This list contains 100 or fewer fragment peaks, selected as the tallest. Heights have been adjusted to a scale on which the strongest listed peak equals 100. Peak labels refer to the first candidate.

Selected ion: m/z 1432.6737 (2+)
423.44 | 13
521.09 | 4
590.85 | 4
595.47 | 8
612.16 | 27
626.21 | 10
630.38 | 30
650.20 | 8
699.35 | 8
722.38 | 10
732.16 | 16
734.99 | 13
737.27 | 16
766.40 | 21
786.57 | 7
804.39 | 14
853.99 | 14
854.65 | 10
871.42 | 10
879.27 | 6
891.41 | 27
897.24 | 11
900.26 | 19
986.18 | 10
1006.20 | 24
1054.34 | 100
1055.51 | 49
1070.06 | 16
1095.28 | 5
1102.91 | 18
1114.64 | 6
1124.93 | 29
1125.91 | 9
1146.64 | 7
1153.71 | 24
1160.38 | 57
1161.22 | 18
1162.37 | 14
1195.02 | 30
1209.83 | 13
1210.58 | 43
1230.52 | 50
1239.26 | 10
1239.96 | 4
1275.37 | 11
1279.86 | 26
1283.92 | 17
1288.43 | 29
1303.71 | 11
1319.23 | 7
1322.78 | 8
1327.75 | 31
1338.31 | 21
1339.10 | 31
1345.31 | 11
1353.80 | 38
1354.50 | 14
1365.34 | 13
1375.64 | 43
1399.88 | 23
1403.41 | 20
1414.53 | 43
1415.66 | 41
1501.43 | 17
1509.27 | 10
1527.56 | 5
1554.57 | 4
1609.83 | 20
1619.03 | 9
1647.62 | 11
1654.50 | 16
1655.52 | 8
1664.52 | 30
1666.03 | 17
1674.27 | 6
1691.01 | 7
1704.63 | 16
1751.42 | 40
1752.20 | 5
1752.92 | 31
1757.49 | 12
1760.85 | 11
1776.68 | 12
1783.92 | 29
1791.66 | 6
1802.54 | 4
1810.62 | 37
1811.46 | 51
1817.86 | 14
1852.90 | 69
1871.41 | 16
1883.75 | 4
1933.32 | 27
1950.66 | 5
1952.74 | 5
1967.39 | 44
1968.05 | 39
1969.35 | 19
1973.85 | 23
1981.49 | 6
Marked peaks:
* 737.27 = b8-H2O
* 804.39 = y7
* 879.27 = b10-H2O
* 891.41 = y8
* 897.24 = b10
* 1054.34 = y9
* 1055.51 = y9 isotope
* 1095.28 = b12-H2O
* 1153.71 = y10
* 1160.38 = y21^2
* 1210.58 = y11
* 1239.96 = y23^2
* 1353.80 = y25^2
* 1501.43 = y13
* 1647.62 = y14-NH3
* 1654.50 = b16
* 1655.52 = b16 isotope
* 1664.52 = y14
* 1751.42 = y15
* 1810.62 = b18
* 1811.46 = b18 isotope
* 1852.90 = y16
* 1950.66 = y17-NH3
* 1968.05 = y17
* 1973.85 = b19
Peptide: TGLDASPLAADTSYYQGVYSRPIMNSS (0.99)
Modifications: none; Calculated mass: 2863.3334 Da; Mass error: -0.2 ppm; Matched intensity: 38%; Protein: Hepatocyte nuclear factor 3-beta (FOXA2, Q9Y261); Protein positions: 431-457; Taxon: Homo sapiens; Residues the ladder does not order: T1-G2, L3-D4, A5-S6, P7-A10, Y15-Q16, R21-S27

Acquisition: Organism of origin: Homo sapiens. The sample: material: cultured cells; health: colorectal cancer; mixed cell lines: SW480 (non-metastatic) and SW620 (metastatic). Digestion protease: trypsin. MS instrument: LTQ Orbitrap Velos. The fragment scans are low resolution (about ±0.5 m/z).